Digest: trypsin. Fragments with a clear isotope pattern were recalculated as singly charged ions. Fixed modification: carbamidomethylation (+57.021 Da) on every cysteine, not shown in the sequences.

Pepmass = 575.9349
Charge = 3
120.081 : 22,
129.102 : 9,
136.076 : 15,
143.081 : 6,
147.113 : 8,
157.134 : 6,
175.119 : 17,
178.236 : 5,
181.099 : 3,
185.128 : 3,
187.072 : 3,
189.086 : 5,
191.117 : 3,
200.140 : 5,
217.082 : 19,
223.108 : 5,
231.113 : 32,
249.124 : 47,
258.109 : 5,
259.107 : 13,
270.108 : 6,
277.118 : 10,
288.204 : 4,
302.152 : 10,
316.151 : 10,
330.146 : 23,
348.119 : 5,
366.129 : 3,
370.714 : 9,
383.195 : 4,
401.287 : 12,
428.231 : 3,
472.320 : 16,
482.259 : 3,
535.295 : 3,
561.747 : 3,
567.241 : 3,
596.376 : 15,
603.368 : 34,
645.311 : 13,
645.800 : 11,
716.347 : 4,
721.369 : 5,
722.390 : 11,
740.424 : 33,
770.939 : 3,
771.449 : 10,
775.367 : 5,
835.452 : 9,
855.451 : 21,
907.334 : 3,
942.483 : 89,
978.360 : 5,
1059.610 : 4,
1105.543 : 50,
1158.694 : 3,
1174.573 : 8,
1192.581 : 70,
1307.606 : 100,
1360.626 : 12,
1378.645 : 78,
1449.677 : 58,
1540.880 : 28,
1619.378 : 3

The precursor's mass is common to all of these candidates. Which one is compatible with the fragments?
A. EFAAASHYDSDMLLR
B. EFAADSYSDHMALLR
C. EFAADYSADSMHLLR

Selected: B, EFAADSYSDHMALLR.

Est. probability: 99%
Peaks accounted for: 1307.606 is y11; 942.483 is y8; 1378.645 is y12; 1192.581 is y10; 1449.677 is y13; 1105.543 is y9; 249.124 is a2; 603.368 is y5; 740.424 is y6; 330.146 is b3-18; 120.081 is imm F; 855.451 is y7; 175.119 is y1; 472.320 is y4; 136.076 is imm Y; 259.107 is b2-18; 401.287 is y3; 1360.626 is y12-18; 645.800 is y11-17^2+; 277.118 is b2; 370.714 is y6^2+; 1174.573 is y10-18; 143.081 is internal-AA; 157.134 is internal-AL-28; 258.109 is internal-AAD; 348.119 is internal-DSY-18; 716.347 is y13-18^2+; 288.204 is y2; 428.231 is y7^2+; 185.128 is internal-AL; 366.129 is internal-DSY; 187.072 is internal-AD